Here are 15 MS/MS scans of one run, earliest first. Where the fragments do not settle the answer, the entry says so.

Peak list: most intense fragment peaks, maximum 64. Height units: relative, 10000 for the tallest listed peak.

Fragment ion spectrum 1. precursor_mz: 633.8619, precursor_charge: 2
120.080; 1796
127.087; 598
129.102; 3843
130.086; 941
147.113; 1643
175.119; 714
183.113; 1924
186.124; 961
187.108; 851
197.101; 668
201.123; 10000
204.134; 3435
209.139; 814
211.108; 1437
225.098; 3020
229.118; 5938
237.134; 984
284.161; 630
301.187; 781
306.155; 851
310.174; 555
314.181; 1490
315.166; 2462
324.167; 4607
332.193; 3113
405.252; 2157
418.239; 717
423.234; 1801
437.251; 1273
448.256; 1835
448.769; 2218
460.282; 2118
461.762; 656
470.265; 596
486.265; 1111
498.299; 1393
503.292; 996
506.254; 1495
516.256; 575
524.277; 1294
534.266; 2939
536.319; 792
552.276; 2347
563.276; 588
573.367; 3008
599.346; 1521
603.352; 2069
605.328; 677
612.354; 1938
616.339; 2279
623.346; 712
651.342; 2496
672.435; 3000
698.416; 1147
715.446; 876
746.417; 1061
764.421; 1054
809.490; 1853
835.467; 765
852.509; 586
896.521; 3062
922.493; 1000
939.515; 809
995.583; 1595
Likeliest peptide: EVVSHVIK[Carbamyl]QGK (probable, 90%)
Assigned peaks:
mz,ion
147.11,y1
204.13,y2
332.19,y3
503.29,y4
715.45,y6
852.51,y7
470.27,y8++
229.12,b2
552.28,b5
651.34,b6
764.42,b7
129.10,y1-H2O
130.09,y1-NH3
186.12,y2-H2O
187.11,y2-NH3
314.18,y3-H2O
315.17,y3-NH3
486.27,y4-NH3
599.35,y5-NH3
698.42,y6-NH3
835.47,y7-NH3
418.24,y7-NH3++
461.76,y8-NH3++
211.11,b2-H2O
310.17,b3-H2O
534.27,b5-H2O
746.42,b7-H2O
201.12,a2
623.35,a6
197.10,int. SH-CO
209.14,int. HV-CO
225.10,int. SH
237.13,int. HV
306.16,int. VSH-H2O
324.17,int. VSH
423.23,int. VVSH
437.25,int. SHVI

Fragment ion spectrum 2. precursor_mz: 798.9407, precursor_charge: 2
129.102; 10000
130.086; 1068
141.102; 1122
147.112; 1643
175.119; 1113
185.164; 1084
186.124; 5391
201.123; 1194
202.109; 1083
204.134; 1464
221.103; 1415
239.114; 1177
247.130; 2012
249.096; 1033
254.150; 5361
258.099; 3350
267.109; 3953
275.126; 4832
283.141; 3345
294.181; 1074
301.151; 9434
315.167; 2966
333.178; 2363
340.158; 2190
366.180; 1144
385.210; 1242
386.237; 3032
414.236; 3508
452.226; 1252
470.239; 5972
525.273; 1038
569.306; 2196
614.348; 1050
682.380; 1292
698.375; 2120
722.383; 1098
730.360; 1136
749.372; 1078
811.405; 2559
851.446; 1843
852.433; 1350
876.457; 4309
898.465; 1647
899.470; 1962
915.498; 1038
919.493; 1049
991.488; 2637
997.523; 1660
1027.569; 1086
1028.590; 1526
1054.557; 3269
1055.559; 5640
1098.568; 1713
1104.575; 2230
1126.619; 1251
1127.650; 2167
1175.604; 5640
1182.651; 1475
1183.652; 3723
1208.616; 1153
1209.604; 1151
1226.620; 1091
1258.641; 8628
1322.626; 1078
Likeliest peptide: GKDIKGVSEIVHEGK at M+1 (confident, 99%)
Assigned peaks:
mz,ion
147.11,y1
204.13,y2
333.18,y3
470.24,y4
569.31,y5
682.38,y6
898.47,y8
997.52,y9
1054.56,y10
1182.65,y11
186.12,b2
301.15,b3
414.24,b4
1027.57,b10
129.10,y1-H2O
130.09,y1-NH3
315.17,y3-H2O
452.23,y4-H2O
283.14,b3-H2O
366.18,int. VHE
899.47,y8 isotope
1055.56,y10 isotope
1183.65,y11 isotope

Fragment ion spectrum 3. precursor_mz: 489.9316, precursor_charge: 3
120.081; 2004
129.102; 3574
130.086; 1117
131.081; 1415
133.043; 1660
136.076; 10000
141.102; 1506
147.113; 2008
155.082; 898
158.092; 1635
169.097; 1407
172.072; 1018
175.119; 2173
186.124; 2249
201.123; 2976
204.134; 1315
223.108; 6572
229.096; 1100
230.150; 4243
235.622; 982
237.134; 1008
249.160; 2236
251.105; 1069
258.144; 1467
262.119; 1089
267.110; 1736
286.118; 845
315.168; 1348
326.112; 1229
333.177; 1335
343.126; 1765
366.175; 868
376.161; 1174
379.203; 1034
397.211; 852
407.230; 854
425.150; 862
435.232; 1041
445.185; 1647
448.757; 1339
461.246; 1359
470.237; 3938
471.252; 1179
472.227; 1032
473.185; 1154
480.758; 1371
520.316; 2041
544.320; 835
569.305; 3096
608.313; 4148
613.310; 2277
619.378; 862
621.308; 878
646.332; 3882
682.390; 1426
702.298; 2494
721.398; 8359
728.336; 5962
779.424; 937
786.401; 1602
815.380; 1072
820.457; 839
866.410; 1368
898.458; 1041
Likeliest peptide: DIK[Carbamidomethyl]GVSEIVHEGK (likely, 65%); alternatively another sequence or form (unlikely, 35%)
Assigned peaks:
mz,ion
147.11,y1
204.13,y2
333.18,y3
470.24,y4
235.62,y4++
569.31,y5
682.39,y6
898.46,y8
471.25,b4
786.40,b7
129.10,y1-H2O
130.09,y1-NH3
186.12,y2-H2O
315.17,y3-H2O
397.21,b3-NH3
201.12,a2

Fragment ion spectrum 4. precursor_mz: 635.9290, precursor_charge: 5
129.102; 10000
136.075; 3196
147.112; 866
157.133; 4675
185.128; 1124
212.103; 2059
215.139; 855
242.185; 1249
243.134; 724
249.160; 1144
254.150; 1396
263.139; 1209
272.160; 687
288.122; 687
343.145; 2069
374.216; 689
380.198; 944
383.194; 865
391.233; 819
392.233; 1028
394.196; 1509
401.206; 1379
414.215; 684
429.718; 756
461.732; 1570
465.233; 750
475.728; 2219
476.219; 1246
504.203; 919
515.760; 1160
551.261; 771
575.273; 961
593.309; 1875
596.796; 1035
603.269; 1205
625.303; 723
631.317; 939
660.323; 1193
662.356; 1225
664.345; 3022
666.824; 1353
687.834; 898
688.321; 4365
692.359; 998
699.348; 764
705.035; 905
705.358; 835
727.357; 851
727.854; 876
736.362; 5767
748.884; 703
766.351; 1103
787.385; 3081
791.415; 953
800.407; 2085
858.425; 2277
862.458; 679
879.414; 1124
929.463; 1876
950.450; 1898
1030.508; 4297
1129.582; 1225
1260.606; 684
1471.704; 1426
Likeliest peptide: ALNDHHVYLEGTLLKPNMVTAGHAC[Carbamidomethyl]TK[Carbamidomethyl]K (likely, 75%); alternatively another sequence or form (unlikely, 25%)
Assigned peaks:
mz,ion
147.11,y1
593.31,y4
664.35,y5
401.21,y6++
858.43,y7
429.72,y7++
929.46,y8
465.23,y8++
1030.51,y9
515.76,y9++
1129.58,y10
1260.61,y11
687.83,y12++
1471.70,y13
736.36,y13++
800.41,y14++
705.04,y19+++
185.13,b2
551.26,b5
688.32,b6
787.39,b7
394.20,b7++
950.45,b8
475.73,b8++
596.80,b10++
625.30,b11++
129.10,y1-H2O
727.36,y13-H2O++
727.85,y13-NH3++
666.82,b12-H2O++
157.13,a2
660.32,a6
212.10,int. PN
215.14,int. TL
242.19,int. LK
243.13,int. LE
254.15,int. GTL-H2O
263.14,int. VY
272.16,int. GTL
343.15,int. PNM
136.08,imm Y

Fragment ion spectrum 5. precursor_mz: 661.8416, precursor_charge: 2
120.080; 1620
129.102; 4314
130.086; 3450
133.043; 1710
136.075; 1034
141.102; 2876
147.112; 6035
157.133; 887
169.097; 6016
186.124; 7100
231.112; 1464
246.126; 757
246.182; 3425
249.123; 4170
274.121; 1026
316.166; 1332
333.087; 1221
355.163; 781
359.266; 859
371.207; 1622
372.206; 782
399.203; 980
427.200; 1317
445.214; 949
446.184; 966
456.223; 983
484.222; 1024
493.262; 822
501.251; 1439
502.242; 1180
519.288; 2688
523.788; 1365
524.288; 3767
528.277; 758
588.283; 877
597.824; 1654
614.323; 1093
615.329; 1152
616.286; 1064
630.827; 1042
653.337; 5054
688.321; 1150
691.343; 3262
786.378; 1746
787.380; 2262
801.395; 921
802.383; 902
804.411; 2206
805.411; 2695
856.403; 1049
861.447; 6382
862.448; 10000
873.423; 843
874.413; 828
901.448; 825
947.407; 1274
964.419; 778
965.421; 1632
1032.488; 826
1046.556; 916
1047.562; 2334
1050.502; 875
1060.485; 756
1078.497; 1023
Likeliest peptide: EFK[Carbamidomethyl]GLGDC[Carbamidomethyl]LVK (likely, 75%); alternatively another sequence or form (unlikely, 25%)
Assigned peaks:
mz,ion
147.11,y1
246.18,y2
359.27,y3
519.29,y4
691.34,y6
861.45,y8
1046.56,y9
523.79,y9++
964.42,b8
129.10,y1-H2O
130.09,y1-NH3
445.21,b3-NH3
501.25,b4-H2O
614.32,b5-H2O
786.38,b7-H2O
1060.49,b9-NH3
249.12,a2
653.34,parent-NH3++
333.09,int. GDC[Carbamidomethyl]
120.08,imm F
133.04,imm C(cam)

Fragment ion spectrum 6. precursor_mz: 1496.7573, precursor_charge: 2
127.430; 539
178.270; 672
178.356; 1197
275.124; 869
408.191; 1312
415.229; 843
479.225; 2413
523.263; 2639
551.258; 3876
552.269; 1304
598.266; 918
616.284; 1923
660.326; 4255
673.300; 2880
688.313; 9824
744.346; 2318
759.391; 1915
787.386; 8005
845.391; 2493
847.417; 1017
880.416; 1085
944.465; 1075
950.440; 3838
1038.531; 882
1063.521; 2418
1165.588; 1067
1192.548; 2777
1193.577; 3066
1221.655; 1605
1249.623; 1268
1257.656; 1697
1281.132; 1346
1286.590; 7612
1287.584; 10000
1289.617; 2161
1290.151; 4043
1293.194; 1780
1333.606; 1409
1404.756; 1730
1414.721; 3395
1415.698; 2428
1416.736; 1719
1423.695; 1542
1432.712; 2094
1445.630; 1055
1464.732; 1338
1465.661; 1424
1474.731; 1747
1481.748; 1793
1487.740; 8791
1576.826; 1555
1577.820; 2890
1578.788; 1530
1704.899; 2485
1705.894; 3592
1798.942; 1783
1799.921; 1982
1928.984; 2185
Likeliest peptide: ALNDHHVYLEGTLLKPNMVTAGHAC[Carbamidomethyl]TK at M+2 (confident, 99%)
Assigned peaks:
mz,ion
408.19,y3
479.23,y4
616.28,y5
673.30,y6
744.35,y7
845.39,y8
944.47,y9
1286.59,y12
1798.94,y17
551.26,b5
688.31,b6
787.39,b7
950.44,b8
1063.52,b9
1576.83,b14
1704.90,b15
598.27,y5-H2O
1333.61,b12-NH3
523.26,a5
759.39,a7
1287.58,y12 isotope
1577.82,b14 isotope
1705.89,b15 isotope

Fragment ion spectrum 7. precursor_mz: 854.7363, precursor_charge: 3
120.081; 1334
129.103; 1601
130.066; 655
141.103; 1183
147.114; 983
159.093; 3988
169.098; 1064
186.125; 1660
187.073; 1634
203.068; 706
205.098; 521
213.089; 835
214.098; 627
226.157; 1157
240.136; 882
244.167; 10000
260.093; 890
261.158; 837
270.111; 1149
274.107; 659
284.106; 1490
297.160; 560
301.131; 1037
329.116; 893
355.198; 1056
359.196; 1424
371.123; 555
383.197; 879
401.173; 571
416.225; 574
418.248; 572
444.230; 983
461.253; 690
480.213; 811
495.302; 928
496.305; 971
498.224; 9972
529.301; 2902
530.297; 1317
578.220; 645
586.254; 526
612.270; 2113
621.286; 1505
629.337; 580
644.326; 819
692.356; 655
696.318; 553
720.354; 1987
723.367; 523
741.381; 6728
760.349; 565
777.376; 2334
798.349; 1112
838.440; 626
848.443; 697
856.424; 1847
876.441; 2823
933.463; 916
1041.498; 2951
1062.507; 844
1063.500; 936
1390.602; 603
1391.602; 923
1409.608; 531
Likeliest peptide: FGAK[Carbamidomethyl]C[Carbamidomethyl]VGVGESDGSIWNPDGIDPK (likely, 70%); alternatively [Carbamidomethyl]-FGAKC[Carbamidomethyl]VGVGESDGSIWNPDGIDPK (unlikely, 5%); alternatively another sequence or form (unlikely, 25%)
The fragments leave the site open.
Assigned peaks (best match):
mz,ion
147.11,y1
244.17,y2
359.20,y3
529.30,y5
644.33,y6
741.38,y7
1041.50,y9
205.10,b2
461.25,b4
621.29,b5
720.35,b6
777.38,b7
876.44,b8
933.46,b9
1062.51,b10
129.10,y1-H2O
226.16,y2-H2O
723.37,y7-H2O
444.23,b4-NH3
760.35,b7-NH3
1390.60,b14-H2O
1391.60,b14-NH3
692.36,a6
848.44,a8
187.07,int. GE
203.07,int. SD
213.09,int. PD
270.11,int. PDG
274.11,int. GES
301.13,int. WN
383.20,int. PDGI
498.22,int. PDGID
120.08,imm F
159.09,imm W

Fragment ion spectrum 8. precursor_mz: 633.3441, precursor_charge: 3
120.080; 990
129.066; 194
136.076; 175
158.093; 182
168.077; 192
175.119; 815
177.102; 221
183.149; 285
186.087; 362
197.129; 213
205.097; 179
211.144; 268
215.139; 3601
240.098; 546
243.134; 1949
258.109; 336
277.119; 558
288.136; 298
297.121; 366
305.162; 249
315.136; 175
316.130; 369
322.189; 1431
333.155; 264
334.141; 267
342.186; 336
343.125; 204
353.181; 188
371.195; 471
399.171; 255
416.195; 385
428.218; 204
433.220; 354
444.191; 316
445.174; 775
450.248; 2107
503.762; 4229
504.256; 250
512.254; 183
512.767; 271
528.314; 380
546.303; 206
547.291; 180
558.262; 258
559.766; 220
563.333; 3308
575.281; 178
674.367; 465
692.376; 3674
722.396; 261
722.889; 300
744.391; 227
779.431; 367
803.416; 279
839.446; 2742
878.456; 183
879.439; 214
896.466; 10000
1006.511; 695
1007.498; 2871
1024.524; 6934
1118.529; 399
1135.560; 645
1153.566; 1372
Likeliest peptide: MPLIGLGTWK[Carbamidomethyl]SEPGQVK (unlikely, 30%); alternatively another sequence or form (likely, 70%)
Assigned peaks:
mz,ion
528.31,y5
744.39,y7
722.40,y13++
342.19,b3

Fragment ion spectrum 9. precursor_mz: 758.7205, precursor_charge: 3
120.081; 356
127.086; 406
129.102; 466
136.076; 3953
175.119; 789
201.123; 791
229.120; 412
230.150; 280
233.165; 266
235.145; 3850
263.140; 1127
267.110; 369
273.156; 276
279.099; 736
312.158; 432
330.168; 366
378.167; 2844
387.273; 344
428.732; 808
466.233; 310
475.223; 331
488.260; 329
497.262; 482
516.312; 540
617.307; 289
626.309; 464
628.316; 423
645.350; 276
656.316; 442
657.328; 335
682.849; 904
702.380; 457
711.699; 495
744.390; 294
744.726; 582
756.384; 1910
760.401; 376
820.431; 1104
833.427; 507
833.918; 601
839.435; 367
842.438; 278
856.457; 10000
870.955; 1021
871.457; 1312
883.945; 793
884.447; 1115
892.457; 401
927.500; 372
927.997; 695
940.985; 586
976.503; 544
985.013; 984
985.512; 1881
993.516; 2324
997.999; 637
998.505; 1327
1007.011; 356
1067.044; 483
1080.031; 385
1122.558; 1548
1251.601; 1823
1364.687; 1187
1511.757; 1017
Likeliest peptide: no reliable match

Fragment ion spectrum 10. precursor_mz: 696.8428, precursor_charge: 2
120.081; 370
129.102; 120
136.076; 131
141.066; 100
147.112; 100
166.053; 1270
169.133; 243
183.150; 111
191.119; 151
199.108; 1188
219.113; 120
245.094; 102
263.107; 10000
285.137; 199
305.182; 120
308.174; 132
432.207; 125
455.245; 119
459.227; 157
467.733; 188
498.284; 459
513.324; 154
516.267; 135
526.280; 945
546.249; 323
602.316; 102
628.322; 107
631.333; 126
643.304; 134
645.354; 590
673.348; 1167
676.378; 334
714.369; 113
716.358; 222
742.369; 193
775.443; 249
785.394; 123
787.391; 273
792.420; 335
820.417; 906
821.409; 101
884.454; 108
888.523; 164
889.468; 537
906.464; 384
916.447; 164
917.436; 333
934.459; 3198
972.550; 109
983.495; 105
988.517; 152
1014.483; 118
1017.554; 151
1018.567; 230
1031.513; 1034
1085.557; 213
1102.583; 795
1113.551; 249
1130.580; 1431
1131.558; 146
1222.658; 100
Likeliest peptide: FAGLHFFNPVPM[Oxidation] (probable, 85%); alternatively FAGLHFFNPVP[Oxidation]M (unlikely, 10%)
The fragments leave the site open.
Assigned peaks (best match):
mz,ion
166.05,y1
263.11,y2
459.23,y4
219.11,b2
526.28,b5
673.35,b6
820.42,b7
934.46,b8
467.73,b8++
1031.51,b9
1130.58,b10
199.11,y2-CH4SO
245.09,y2-H2O
916.45,b8-H2O
917.44,b8-NH3
1014.48,b9-NH3
1113.55,b10-NH3
191.12,a2
498.28,a5
645.35,a6
792.42,a7
906.46,a8
1102.58,a10
285.14,int. HF
308.17,int. GLH
432.21,int. HFF
546.25,int. HFFN
120.08,imm F

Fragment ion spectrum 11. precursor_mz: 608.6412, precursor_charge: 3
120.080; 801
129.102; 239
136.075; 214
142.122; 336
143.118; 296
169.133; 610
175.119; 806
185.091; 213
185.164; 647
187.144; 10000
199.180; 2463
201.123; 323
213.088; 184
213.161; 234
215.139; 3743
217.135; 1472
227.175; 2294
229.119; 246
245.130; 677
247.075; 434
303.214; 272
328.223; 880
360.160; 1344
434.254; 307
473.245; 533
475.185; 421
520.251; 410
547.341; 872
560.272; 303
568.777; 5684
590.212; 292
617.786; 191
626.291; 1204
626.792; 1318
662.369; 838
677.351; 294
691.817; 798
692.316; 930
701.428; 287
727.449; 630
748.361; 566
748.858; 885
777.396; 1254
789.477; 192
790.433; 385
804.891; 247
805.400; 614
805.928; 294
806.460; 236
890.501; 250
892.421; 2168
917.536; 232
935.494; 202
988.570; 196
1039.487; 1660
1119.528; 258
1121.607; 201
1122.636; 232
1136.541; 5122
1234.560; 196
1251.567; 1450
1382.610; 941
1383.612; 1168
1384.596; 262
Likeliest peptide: TIILMDPFDDDLMKR at M+1 (confident, 99%)
Assigned peaks:
mz,ion
175.12,y1
303.21,y2
434.25,y3
547.34,y4
662.37,y5
777.40,y6
892.42,y7
1039.49,y8
520.25,y8++
1136.54,y9
568.78,y9++
1251.57,y10
626.29,y10++
1382.61,y11
691.82,y11++
748.36,y12++
804.89,y13++
215.14,b2
328.22,b3
1119.53,y9-NH3
1234.56,y10-NH3
187.14,a2
185.09,int. DP-CO
199.18,int. II-CO
201.12,int. DL-CO
213.09,int. DP
217.14,int. LM-CO
227.18,int. II
229.12,int. DL
245.13,int. LM
247.08,int. MD
360.16,int. LMD
473.25,int. ILMD
475.19,int. DPFD
590.21,int. PFDDD
120.08,imm F
626.79,y10++ isotope
692.32,y11++ isotope
748.86,y12++ isotope
805.40,y13++ isotope
1383.61,y11 isotope

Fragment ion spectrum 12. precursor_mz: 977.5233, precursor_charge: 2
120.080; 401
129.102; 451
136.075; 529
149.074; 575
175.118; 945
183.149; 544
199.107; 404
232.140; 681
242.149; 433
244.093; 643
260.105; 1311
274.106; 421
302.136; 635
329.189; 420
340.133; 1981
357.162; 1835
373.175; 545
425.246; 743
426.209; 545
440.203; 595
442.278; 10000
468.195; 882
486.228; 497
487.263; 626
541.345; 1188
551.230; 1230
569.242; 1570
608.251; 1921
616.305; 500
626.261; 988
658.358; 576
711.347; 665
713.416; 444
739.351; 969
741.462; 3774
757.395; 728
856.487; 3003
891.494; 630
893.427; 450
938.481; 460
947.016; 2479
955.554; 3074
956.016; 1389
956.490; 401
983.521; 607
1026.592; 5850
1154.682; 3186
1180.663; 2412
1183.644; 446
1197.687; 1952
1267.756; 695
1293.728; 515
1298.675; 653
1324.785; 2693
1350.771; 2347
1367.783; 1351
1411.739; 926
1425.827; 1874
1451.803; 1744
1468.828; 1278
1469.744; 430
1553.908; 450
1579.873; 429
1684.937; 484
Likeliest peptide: not identified

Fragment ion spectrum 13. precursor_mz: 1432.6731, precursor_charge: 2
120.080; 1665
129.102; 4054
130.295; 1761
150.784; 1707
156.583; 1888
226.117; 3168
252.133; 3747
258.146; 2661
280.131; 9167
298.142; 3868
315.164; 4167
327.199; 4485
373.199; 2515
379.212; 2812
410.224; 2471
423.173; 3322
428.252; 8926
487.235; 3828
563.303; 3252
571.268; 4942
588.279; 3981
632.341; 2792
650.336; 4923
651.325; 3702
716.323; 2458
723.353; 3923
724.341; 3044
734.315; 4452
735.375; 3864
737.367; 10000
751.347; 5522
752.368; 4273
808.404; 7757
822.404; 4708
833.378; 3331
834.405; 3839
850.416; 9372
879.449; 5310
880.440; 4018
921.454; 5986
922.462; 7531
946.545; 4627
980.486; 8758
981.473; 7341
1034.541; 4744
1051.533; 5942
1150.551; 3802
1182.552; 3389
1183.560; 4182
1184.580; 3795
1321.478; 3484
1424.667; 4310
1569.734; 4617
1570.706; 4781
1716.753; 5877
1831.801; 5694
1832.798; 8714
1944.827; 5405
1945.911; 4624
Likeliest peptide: EK[Carbamidomethyl]LC[Carbamidomethyl]YVALDFEQEMATAASSSSLEK (possible, 40%); alternatively [Carbamidomethyl]-EKLC[Carbamidomethyl]YVALDFEQEMATAASSSSLEK (unlikely, 30%); alternatively another sequence or form (unlikely, 30%)
The fragments leave the site open.
Assigned peaks (best match):
mz,ion
563.30,y5
650.34,y6
737.37,y7
808.40,y8
879.45,y9
980.49,y10
1051.53,y11
1182.55,y12
315.16,b2
428.25,b3
588.28,b4
751.35,b5
850.42,b6
921.45,b7
1034.54,b8
129.10,y1-H2O
258.15,y2-H2O
298.14,b2-NH3
734.32,b5-NH3
833.38,b6-NH3
723.35,a5
120.08,imm F
1183.56,y12 isotope

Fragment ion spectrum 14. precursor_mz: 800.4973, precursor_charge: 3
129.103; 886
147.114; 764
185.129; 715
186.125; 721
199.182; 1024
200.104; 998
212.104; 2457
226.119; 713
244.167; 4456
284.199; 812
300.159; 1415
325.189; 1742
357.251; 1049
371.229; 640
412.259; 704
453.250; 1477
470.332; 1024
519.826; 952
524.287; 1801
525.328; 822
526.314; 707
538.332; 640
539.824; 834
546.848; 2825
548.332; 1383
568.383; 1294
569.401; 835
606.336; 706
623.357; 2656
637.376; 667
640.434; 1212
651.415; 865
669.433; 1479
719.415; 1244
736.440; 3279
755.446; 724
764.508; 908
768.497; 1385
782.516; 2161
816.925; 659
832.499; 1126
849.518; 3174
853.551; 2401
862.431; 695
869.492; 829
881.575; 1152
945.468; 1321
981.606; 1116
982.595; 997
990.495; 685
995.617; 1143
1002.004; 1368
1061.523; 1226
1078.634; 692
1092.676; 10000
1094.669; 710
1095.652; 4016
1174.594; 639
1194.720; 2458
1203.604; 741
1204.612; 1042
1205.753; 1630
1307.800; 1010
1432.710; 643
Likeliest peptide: [Carbamidomethyl]-LLGKVTIAQGGVLPNIQAVLLPK (possible, 45%); alternatively LLGK[Carbamidomethyl]VTIAQGGVLPNIQAVLLPK (unlikely, 25%); alternatively another sequence or form (unlikely, 30%)
The fragments leave the site open.
Assigned peaks (best match):
mz,ion
147.11,y1
244.17,y2
357.25,y3
470.33,y4
569.40,y5
640.43,y6
768.50,y7
881.58,y8
995.62,y9
1092.68,y10
546.85,y10++
1205.75,y11
284.20,b2
568.38,b5
669.43,b6
782.52,b7
853.55,b8
981.61,b9
519.83,b10++
1095.65,b11
548.33,b11++
1194.72,b12
1307.80,b13
129.10,y1-H2O
538.33,y10-NH3++
651.42,b6-H2O
764.51,b7-H2O
1078.63,b11-NH3
539.82,b11-NH3++
185.13,int. IA
186.13,int. GK
200.10,int. AQ
212.10,int. PN
325.19,int. LPN

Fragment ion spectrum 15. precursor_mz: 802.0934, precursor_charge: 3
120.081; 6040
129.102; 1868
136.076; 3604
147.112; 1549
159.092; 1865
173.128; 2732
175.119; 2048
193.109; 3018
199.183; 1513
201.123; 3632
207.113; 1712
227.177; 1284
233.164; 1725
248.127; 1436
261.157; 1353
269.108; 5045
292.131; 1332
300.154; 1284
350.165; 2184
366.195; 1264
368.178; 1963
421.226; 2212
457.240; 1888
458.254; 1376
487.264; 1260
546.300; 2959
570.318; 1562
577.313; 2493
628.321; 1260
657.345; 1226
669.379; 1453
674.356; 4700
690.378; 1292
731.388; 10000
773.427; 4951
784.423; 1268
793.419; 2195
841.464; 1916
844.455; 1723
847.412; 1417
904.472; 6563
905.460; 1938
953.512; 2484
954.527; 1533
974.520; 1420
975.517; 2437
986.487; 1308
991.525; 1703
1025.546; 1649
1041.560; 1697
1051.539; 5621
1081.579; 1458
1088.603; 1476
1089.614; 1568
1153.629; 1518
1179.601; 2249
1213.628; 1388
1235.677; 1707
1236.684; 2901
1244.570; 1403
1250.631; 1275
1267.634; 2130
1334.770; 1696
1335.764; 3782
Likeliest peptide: VTPSSK[Carbamidomethyl]IVGDLAQFMVQNGLSR (possible, 55%); alternatively [Carbamidomethyl]-VTPSSKIVGDLAQFMVQNGLSR (unlikely, 5%); alternatively another sequence or form (possible, 40%)
The fragments leave the site open.
Assigned peaks (best match):
mz,ion
175.12,y1
546.30,y5
674.36,y6
773.43,y7
904.47,y8
1051.54,y9
1179.60,y10
1250.63,y11
201.12,b2
1041.56,b10
173.13,a2
300.15,int. DLA
457.24,int. PSSK[Carbamidomethyl]
120.08,imm F

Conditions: Sample organism: Mus musculus. Experimental condition: material: liver; extract: carbamyl-lysine peptide immunoenrichment. Proteolytic enzyme: trypsin. The fragmentation method was HCD, and the measurements were made on Orbitrap Fusion Lumos.